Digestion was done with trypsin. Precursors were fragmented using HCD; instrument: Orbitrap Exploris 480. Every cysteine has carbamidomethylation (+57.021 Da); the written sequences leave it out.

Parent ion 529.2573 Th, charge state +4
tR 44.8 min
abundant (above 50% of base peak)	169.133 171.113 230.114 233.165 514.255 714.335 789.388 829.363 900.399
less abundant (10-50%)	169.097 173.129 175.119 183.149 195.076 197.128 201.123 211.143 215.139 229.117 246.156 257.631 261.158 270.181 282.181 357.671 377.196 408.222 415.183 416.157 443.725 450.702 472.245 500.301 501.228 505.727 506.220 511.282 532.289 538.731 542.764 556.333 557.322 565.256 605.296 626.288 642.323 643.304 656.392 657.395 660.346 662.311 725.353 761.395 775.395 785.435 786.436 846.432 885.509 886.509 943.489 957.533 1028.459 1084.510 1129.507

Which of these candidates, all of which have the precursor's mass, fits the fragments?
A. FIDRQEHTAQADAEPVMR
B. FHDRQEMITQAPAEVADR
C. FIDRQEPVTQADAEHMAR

Candidate C: FIDRQEPVTQADAEHMAR. How many b and y ions does each candidate match? 6 for A, 1 for B and 20 for C.

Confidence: 99%
Peak assignments:
169.133 → internal PV-CO
173.129 → internal VT-CO
175.119 → y1
197.128 → internal PV
201.123 → internal VT
229.117 → internal ID
230.114 → internal TQ
233.165 → a2
246.156 → y2
257.631 → y4++
261.158 → b2
357.671 → y6++
377.196 → y3
415.183 → y7++
443.725 → b7++
450.702 → y8++
505.727 → y9-H2O++
506.220 → y9-NH3++
514.255 → y4
532.289 → b4
565.256 → y10++
643.304 → y5
660.346 → b5
714.335 → y6
761.395 → a6
789.388 → b6
829.363 → y7
900.399 → y8
1028.459 → y9
1129.507 → y10
Further peaks fit a co-eluting peptide: IPALGEAETR, charge 2, m/z 528.79; its peaks: b2 211.143, b3 282.181, y6 662.311, y7 775.395, y8 846.432, y9 943.489